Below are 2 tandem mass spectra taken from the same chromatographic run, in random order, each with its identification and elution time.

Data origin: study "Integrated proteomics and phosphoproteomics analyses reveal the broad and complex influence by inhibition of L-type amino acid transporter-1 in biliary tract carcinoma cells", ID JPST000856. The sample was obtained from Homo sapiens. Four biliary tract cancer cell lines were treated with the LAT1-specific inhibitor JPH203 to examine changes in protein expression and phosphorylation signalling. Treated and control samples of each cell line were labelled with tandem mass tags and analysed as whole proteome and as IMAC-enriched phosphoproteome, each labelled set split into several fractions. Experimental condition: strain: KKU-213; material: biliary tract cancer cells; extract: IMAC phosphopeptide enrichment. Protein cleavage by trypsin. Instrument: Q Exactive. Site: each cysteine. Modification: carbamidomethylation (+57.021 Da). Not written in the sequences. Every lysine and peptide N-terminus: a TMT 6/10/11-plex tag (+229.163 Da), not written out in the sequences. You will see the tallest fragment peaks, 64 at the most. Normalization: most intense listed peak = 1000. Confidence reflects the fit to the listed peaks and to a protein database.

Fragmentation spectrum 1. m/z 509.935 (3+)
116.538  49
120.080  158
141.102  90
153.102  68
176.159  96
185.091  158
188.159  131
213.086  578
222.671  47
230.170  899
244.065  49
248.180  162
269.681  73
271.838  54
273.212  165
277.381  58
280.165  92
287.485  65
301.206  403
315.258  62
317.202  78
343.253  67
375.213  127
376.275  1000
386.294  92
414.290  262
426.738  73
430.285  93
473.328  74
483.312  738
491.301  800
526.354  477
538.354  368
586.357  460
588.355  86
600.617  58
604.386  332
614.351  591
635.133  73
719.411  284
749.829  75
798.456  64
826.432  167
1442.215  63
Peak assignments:
y1 +K	376.275
y2 +D	491.301
y3 +L	604.386
y4 +D	719.411
b1 +A	301.206
b2 +L	414.290
y5-H2O	798.456
b3-H3PO4	483.312
b4-H3PO4	614.351
b6-H3PO4	826.432
a1	273.212
a2	386.294
internal-PD-CO	185.091
internal-PD	213.086
tag ion	230.170
Putative peptide: ALS[+79.9663]MPDLDK
P(correct): 0.99
Elution time: 76.2 minutes

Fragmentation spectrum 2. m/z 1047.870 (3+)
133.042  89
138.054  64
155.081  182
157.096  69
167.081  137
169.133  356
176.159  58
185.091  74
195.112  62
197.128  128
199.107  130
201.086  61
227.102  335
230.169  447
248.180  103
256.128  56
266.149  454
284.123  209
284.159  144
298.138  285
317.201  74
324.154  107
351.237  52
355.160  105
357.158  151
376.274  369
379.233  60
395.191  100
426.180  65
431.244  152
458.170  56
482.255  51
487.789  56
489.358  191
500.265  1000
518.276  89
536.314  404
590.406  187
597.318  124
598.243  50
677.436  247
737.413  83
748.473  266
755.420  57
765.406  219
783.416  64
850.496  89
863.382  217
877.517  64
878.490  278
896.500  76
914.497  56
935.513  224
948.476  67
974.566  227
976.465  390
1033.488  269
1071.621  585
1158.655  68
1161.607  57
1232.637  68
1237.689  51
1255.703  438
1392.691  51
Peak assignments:
y1 +K	376.274
y2 +L	489.358
y3 +T	590.406
y4 +S	677.436
y5 +A	748.473
y6 +E	877.517
y7 +P	974.566
y7^2	487.789
y8 +P	1071.621
y8^2	536.314
y9 +S	1158.655
y10 +P	1255.703
b1 +S	317.201
b2 +N	431.244
b3 +S[+79.9663]	598.243
b6 +PPA	863.382
b7 +L	976.465
b8 +G	1033.488
y10-H2O	1237.689
b3-H3PO4	500.265
b4-H3PO4	597.318
b6-H3PO4	765.406
b7-H3PO4	878.490
b8-H3PO4	935.513
b10-H3PO4	1161.607
b11-H3PO4	1232.637
a7	948.476
internal-GP	155.081
internal-PS-CO	157.096
internal-PS-H2O	167.081
internal-PV-CO	169.133
internal-PS	185.091
internal-PP	195.112
internal-PV	197.128
internal-PE-CO	199.107
internal-EA	201.086
internal-PE	227.102
internal-PPA	266.149
internal-GPE	284.123
internal-PVS	284.159
internal-PEA	298.138
internal-PPE	324.154
internal-GPEA	355.160
internal-CPV	357.158
internal-PPAL	379.233
internal-PPEA	395.191
internal-PEAC	458.170
Imm-C(cam)	133.042
tag ion	230.169
Putative peptide: SNS[+79.9663]PPALGPEACPVSLPSPPEASTLK
P(correct): 0.99
Elution time: 81.5 minutes